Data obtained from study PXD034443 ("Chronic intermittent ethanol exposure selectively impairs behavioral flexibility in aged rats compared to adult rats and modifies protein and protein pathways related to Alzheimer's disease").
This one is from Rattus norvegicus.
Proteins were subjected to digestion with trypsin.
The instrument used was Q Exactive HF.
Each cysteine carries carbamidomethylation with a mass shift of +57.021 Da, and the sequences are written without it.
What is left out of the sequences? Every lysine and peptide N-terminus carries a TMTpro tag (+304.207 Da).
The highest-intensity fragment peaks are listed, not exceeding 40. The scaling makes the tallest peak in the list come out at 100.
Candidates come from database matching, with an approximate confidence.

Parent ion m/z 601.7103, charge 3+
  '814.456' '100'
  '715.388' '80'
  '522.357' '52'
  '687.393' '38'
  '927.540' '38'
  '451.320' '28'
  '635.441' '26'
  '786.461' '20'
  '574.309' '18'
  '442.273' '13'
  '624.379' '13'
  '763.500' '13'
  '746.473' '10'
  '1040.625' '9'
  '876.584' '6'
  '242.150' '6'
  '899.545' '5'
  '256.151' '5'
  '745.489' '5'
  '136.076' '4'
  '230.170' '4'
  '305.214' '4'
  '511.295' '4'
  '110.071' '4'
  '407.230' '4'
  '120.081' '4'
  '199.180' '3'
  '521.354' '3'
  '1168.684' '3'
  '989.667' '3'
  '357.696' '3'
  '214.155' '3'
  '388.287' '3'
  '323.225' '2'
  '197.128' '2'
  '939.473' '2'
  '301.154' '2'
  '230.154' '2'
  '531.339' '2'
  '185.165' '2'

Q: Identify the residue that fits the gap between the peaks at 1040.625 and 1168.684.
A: Observed 128.059, residue mass 128.059, matched to glutamine (Q).

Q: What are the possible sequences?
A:
#1 HCIVLLQIAK	firm

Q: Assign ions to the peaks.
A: 451.32 (y1); 522.36 (y2); 635.44 (y3); 763.50 (y4); 876.58 (y5); 989.67 (y6); 442.27 (b1); 715.39 (b3); 814.46 (b4); 927.54 (b5); 1040.63 (b6); 1168.68 (b7); 745.49 (y4-18); 746.47 (y4-17); 574.31 (a2); 687.39 (a3); 786.46 (a4); 899.55 (a5); 214.16 (internal LQ-28); 242.15 (internal LQ); 110.07 (imm H); 305.21 (tag ion)

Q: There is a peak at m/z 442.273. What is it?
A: The m/z 442.273 peak is b1, meaning the first residue (H), charge 1+.

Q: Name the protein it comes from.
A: Oxysterol-binding protein (Osbpl9, A0A8I6ANM6), residues 195 to 204.